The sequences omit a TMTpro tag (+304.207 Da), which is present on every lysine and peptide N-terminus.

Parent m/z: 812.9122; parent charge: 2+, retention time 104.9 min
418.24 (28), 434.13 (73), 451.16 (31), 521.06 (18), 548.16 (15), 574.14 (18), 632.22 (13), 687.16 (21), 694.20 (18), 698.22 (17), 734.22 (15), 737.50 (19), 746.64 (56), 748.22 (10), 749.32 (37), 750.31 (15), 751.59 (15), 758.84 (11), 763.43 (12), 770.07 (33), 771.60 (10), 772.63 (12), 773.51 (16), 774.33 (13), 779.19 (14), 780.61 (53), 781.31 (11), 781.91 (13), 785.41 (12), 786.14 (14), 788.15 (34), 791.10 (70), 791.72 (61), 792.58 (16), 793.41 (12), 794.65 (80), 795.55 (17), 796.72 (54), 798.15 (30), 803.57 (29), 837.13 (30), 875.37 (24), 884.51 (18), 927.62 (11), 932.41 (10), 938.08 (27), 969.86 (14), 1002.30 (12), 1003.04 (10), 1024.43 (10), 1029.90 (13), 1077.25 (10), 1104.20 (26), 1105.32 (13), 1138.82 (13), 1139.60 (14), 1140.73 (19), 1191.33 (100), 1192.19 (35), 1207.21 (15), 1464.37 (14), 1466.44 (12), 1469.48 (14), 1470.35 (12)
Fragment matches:
mz,ion
418.24,b1
434.13,y4
521.06,y5
574.14,b3
687.16,b4
788.15,b5
803.57,prec-H2O²⁺
837.13,y9
875.37,b6
932.41,b7
938.08,y10
1104.20,b9
1105.32,b9 iso1
1191.33,b10
1192.19,b10 iso1
1207.21,y13
Possible peptides: {"IGVLTSGGDSPGM(+15.99)N": 0.98}
Modifications: oxidation on M13
Error: -0.0 ppm
Bonds covered: 8 of 13
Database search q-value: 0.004
Precursor neutral mass: 1623.810 Da
Termini: one end was not made by the enzyme

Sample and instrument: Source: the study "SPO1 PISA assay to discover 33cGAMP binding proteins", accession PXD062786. Sample species: Bacillus phage SPO1. The sample: material: phage-infected cell lysate; extract: soluble protein after heat treatment (PISA); multiplexed conditions: buffer control, 3′3′-cGAMP 200 µM, 3′3′-cGG 200 µM; heat gradient 48–58 °C. Proteins were proteolysed with trypsin. Note that the data were acquired on Orbitrap Eclipse with CID fragmentation. The fragment scans are low resolution (about ±0.5 m/z).